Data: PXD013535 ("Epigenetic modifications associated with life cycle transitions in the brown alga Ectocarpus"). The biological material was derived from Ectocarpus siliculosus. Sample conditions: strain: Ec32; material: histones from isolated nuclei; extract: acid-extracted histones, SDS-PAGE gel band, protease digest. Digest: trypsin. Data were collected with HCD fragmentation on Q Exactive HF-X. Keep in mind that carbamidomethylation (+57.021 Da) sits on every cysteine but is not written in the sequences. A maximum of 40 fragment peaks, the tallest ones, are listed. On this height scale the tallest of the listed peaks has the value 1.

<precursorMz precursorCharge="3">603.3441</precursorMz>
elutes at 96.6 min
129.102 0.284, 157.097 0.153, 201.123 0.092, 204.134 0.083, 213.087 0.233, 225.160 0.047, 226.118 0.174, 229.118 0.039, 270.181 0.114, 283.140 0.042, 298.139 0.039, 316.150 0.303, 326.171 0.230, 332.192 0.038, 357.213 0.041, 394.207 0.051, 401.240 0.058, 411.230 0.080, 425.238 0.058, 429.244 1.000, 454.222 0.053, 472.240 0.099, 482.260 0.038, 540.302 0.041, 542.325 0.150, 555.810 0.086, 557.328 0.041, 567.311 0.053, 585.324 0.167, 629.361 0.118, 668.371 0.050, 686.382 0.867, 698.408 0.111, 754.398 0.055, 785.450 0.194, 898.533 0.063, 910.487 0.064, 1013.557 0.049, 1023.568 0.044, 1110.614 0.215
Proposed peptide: GVISDILPDLVGSLPQGK, probability 99%
Modifications: none; Cleavages seen: 15 of 17; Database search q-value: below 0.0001; Taxon: Ectocarpus siliculosus; Measured neutral mass: 1807.010 Da
Matched peaks:
129.102 0.284 (a2), 157.097 0.153 (b2), 201.123 0.092 (int IS), 204.134 0.083 (y2), 213.087 0.233 (int PD), 225.160 0.047 (unassigned), 226.118 0.174 (int PQ), 229.118 0.039 (int DI), 270.181 0.114 (b3), 283.140 0.042 (int PQG), 298.139 0.039 (int ISD-H2O), 316.150 0.303 (int ISD), 326.171 0.230 (int LPD), 332.192 0.038 (y3), 357.213 0.041 (b4), 394.207 0.051 (unassigned), 401.240 0.058 (unassigned), 411.230 0.080 (unassigned), 425.238 0.058 (int PDLV), 429.244 1.000 (y4), 454.222 0.053 (unassigned), 472.240 0.099 (b5), 482.260 0.038 (int PDLVG), 540.302 0.041 (unassigned), 542.325 0.150 (y5), 555.810 0.086 (y11^2), 557.328 0.041 (a6), 567.311 0.053 (b6-H2O), 585.324 0.167 (b6), 629.361 0.118 (y6), 668.371 0.050 (y7-H2O), 686.382 0.867 (y7), 698.408 0.111 (b7), 754.398 0.055 (unassigned), 785.450 0.194 (y8), 898.533 0.063 (y9), 910.487 0.064 (b9), 1013.557 0.049 (y10), 1023.568 0.044 (b10), 1110.614 0.215 (y11)